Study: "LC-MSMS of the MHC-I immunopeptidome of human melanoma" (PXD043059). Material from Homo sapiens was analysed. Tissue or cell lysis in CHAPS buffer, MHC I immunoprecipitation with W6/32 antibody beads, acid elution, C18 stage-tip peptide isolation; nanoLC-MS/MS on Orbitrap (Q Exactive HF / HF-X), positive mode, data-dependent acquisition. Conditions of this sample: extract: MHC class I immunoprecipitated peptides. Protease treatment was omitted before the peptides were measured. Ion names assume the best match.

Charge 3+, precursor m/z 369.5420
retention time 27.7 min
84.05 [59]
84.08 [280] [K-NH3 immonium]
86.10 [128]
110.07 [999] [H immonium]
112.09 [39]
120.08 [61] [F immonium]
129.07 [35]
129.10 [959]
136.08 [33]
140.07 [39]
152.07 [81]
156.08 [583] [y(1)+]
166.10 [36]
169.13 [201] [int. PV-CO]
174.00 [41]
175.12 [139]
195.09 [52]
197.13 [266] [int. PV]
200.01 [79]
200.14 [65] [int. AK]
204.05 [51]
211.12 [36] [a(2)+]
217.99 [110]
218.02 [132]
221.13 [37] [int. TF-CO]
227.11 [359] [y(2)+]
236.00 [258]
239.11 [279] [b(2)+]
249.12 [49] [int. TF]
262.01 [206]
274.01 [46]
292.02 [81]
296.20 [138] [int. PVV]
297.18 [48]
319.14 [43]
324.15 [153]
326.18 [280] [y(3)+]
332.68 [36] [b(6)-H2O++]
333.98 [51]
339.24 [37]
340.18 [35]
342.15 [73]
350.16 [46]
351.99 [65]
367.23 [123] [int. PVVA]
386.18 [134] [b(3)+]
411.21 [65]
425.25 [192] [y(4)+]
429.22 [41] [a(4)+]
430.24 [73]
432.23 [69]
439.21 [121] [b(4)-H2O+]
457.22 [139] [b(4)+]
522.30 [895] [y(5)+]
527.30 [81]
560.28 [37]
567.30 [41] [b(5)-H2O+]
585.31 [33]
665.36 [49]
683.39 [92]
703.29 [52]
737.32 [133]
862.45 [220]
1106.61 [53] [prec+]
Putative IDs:
1. HTFAKPVVAH (prob. 99%)
Precursor error: +0.8 ppm
Share of listed intensity explained: 57%
Order not shown by the fragments: H1-T2